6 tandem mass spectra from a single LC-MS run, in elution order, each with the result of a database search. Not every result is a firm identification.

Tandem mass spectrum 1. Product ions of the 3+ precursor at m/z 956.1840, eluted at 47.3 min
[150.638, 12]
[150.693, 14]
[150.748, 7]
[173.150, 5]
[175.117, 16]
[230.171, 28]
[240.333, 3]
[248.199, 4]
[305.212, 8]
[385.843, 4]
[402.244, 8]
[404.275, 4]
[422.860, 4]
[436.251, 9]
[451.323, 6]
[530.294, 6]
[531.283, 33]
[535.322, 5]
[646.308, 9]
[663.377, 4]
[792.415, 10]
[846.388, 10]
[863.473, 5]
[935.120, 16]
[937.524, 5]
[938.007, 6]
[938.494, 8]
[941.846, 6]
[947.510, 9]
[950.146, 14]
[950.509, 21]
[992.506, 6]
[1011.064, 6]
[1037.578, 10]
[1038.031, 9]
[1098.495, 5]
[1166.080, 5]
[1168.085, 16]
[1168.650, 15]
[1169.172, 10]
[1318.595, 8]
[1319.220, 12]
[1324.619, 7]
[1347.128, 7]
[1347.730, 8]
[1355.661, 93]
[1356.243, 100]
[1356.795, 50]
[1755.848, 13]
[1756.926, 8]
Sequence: [TMTpro]-MVQEAEK[TMTpro]YK[TMTpro]AEDEVQR as its M+1 isotope
ID confidence: very strong
Competing matches: none
Chemical formula: C106[13C]21H208N26[15N]6O39S
Neutral mass: 2865.530 Da (M+1 peak)
Residues whose order the peaks leave open: K7-K9, A10-E11, V14-Q15
Fragment assignments: y1 at 175.117 | intact tag at 305.212 | y3 at 402.244 | b1 at 436.251 | y4 at 531.283 | b2 at 535.322 | y5 at 646.308 | b3 at 663.377 | b4 at 792.415 | y7 at 846.388 | b5 at 863.473 | y10++ at 937.524 | b6 at 992.506 | y12++ at 1037.578

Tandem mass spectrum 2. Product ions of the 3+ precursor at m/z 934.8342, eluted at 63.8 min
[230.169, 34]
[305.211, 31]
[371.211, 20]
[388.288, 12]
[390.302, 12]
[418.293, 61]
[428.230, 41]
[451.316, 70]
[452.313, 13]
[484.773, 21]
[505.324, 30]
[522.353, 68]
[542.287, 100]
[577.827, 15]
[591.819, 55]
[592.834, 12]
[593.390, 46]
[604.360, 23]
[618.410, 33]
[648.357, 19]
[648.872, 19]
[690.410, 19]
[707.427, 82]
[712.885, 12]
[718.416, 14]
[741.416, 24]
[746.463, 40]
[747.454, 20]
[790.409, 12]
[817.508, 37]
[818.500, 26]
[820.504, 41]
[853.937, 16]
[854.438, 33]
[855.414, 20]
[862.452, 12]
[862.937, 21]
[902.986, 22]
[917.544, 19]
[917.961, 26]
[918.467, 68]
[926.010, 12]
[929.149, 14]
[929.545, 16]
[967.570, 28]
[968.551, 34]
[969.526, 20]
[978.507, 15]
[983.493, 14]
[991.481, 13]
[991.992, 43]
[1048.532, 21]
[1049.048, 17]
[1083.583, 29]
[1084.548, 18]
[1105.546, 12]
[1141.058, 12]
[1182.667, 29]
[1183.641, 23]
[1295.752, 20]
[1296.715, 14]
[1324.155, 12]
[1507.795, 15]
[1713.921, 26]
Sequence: [TMTpro]-LGEHNIDVLEGNEQ[Ammonia-loss]FINAAK[TMTpro]
ID confidence: very weak
Competing matches: none
Neutral mass: 2801.481 Da
Fragment assignments: intact tag at 305.211 | b4++ at 371.211 | a1 at 390.302 | b1 at 418.293 | b5++ at 428.230 | y1 at 451.316 | b6++ at 484.773 | y2-NH3 at 505.324 | y2 at 522.353 | b7++ at 542.287 | b8++ at 591.819 | y3 at 593.390 | b3 at 604.360 | b9++ at 648.357 | y4-NH3 at 690.410 | y4 at 707.427 | b10++ at 712.885 | b4 at 741.416 | y5 at 820.504 | b13-H2O++ at 853.937 | b13-NH3++ at 854.438 | b13++ at 862.937 | y14++ at 917.961 | b14++ at 918.467 | precursor-NH3+++ at 929.149 | y6 at 967.570 | b6 at 968.551 | b15-NH3++ at 983.493 | b15++ at 991.992 | b16++ at 1048.532 | b7 at 1083.583 | b17++ at 1105.546 | b18++ at 1141.058 | b8 at 1182.667 | b9 at 1295.752 | y11 at 1507.795

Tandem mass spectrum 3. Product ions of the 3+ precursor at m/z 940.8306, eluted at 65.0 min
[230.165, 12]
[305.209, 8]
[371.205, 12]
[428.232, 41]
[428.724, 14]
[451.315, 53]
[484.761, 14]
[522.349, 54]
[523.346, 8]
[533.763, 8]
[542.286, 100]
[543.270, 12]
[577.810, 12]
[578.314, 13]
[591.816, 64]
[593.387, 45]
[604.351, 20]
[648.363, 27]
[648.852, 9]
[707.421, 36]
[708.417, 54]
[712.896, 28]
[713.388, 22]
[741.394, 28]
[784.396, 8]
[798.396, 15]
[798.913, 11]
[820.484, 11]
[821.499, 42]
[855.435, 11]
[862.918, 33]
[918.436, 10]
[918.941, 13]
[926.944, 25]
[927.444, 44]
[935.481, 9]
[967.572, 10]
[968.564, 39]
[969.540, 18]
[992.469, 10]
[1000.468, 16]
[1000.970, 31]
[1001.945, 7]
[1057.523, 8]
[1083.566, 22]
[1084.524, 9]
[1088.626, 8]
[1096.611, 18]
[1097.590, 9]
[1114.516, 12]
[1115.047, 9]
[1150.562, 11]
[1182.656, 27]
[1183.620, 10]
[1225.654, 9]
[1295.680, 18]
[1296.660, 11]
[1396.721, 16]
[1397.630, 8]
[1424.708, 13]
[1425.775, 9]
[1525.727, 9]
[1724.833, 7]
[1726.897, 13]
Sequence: [TMTpro]-LGEHNIDVLEGNEQFIN[Deamidated]AAK[TMTpro]
ID confidence: strong
Competing matches: none
Chemical formula: C112[13C]14H200N28[15N]4O40
Protein match: Trypsin (P00761)
Neutral mass: 2819.470 Da
Residues whose order the peaks leave open: L1-E3, I6-D7
Fragment assignments: intact tag at 305.209 | b4++ at 371.205 | b5++ at 428.232 | y1 at 451.315 | y2 at 522.349 | b7-NH3++ at 533.763 | b7++ at 542.286 | b8++ at 591.816 | y3 at 593.387 | b3 at 604.351 | b9++ at 648.363 | y4 at 708.417 | b10++ at 712.896 | b11++ at 741.394 | y5 at 821.499 | b13++ at 862.918 | b14-NH3++ at 918.436 | b14-NH3++ iso1 at 918.941 | y6 at 968.564 | b7 at 1083.566 | y7 at 1096.611 | b8 at 1182.656 | y8 at 1225.654 | y10 at 1396.721 | b13 at 1724.833

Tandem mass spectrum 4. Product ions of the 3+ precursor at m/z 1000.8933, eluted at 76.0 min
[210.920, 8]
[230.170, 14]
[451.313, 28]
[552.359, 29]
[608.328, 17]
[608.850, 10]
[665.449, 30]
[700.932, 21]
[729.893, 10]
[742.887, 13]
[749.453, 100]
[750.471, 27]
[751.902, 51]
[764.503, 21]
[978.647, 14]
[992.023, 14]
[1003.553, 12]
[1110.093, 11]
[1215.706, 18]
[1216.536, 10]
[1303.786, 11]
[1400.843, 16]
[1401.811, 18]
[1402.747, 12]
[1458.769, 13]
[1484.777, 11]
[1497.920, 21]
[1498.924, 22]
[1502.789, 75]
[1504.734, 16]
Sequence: [TMTpro]-VREVSQPDWTPPPEVTLVLTK[TMTpro] as its M+1 isotope
ID confidence: strong
Competing matches: none
Chemical formula: C125[13C]14H225N29[15N]4O39
Protein match: Protein disulfide-isomerase A4 (PDIA4, P13667)
Neutral mass: 2999.658 Da (M+1 peak)
Residues whose order the peaks leave open: V1-D8, W9-T10, P13-V15, T16-L17
Fragment assignments: y1 at 451.313 | y2 at 552.359 | b8++ at 608.328 | y3 at 665.449 | y10++ at 700.932 | b10-H2O++ at 742.887 | y11++ at 749.453 | b10++ at 751.902 | y4 at 764.503 | y6 at 978.647 | b17-NH3++ at 1110.093 | y9 at 1303.786 | y10 at 1400.843 | b10-H2O at 1484.777 | y11 at 1497.920 | y11 iso1 at 1498.924 | b10 at 1502.789

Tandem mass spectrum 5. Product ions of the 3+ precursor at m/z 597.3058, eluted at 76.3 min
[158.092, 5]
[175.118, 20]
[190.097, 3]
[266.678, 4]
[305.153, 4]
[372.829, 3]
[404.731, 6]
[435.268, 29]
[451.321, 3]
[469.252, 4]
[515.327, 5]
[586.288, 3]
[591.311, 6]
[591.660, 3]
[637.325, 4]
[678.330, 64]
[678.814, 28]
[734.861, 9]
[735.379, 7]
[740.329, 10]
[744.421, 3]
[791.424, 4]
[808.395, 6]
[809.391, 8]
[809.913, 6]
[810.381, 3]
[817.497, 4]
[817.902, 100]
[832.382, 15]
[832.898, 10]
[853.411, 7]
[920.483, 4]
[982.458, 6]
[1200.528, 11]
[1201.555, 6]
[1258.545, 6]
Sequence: [TMTpro]-ARFEELCSDLFR
ID confidence: very strong
Competing matches: none
Chemical formula: C73[13C]7H125N19[15N]2O23S
Neutral mass: 1788.896 Da
Residues whose order the peaks leave open: A1-R2, F3-E4, S8-D9
Fragment assignments: y1-NH3 at 158.092 | y1 at 175.118 | b2++ at 266.678 | b4++ at 404.731 | y3 at 435.268 | b5++ at 469.252 | b2-NH3 at 515.327 | y5 at 637.325 | b9++ at 678.330 | b10++ at 734.861 | y6 at 740.329 | b4-NH3 at 791.424 | b11++ at 808.395 | y7 at 853.411 | y8 at 982.458

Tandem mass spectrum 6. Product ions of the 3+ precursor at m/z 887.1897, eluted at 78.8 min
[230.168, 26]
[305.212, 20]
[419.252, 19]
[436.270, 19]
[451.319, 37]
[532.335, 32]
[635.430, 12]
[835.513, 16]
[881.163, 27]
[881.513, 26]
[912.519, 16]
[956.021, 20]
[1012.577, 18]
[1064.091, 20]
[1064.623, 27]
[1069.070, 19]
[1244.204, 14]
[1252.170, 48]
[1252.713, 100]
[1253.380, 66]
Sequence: [TMTpro]-NLPFSVENK[TMTpro]WSLLAK[TMTpro] as its M+1 isotope
ID confidence: strong
Competing matches: none
Chemical formula: C106[13C]21H203N23[15N]6O31
Protein match: Cytochrome c oxidase subunit 7C, mitochondrial (COX7C, P15954)
Neutral mass: 2658.547 Da (M+1 peak)
Residues whose order the peaks leave open: P3-W10, L13-A14
Fragment assignments: intact tag at 305.212 | b1 at 419.252 | y1 at 451.319 | b2 at 532.335 | y3 at 635.430 | precursor-NH3+++ at 881.163 | b10++ at 912.519 | b11++ at 956.021 | b12++ at 1012.577

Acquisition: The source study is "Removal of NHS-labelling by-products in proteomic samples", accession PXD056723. Species listed for the study: Homo sapiens and Bos taurus. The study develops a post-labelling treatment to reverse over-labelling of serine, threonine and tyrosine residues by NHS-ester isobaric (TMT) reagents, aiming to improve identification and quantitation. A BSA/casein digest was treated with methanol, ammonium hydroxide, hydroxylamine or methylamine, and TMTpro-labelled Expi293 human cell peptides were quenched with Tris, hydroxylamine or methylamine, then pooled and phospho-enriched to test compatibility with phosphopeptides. Conditions of this sample: strain: Expi293; material: cell line tryptic peptides; treatment: Tris quench. The digestion used trypsin. Instrument and fragmentation method: Orbitrap Ascend, HCD.